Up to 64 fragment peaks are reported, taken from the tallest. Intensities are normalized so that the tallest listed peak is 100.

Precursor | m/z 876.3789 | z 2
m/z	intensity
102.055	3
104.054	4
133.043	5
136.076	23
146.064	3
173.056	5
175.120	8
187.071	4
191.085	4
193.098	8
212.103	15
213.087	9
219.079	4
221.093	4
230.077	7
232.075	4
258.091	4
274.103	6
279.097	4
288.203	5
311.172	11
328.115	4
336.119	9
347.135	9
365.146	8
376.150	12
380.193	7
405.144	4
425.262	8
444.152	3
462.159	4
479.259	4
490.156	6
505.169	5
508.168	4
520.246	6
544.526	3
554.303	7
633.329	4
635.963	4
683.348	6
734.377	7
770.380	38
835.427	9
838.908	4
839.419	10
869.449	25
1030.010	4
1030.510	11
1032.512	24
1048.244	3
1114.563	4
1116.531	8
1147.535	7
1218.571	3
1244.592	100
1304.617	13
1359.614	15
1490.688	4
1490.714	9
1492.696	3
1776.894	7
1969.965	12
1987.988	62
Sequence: GDGYDPDYVSEEHLR
Match confidence: 99%
Competing matches: -
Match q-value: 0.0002
Neutral mass: 1750.743 Da
Peaks accounted for: 102.055 = immonium E, 136.076 = immonium Y, 173.056 = b2, 175.120 = y1, 193.098 = int. GY-CO, 213.087 = int. DP, 221.093 = int. GY, 230.077 = b3, 279.097 = int. YD, 288.203 = y2, 328.115 = int. DPD, 336.119 = int. DGY, 376.150 = int. YDP, 380.193 = int. EHL, 425.262 = y3, 490.156 = b5-H2O, 508.168 = b5, 554.303 = y4, 683.348 = y5, 770.380 = y6, 869.449 = y7, 1032.512 = y8, 1147.535 = y9, 1244.592 = y10, 1359.614 = y11

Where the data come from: Derived from Trypanosoma brucei. Experimental condition: material: cells; time: bloodstream form. Digestion enzyme: trypsin. Acquisition was done on Q Exactive. The software merged each recognised isotope cluster into one peak at charge 1.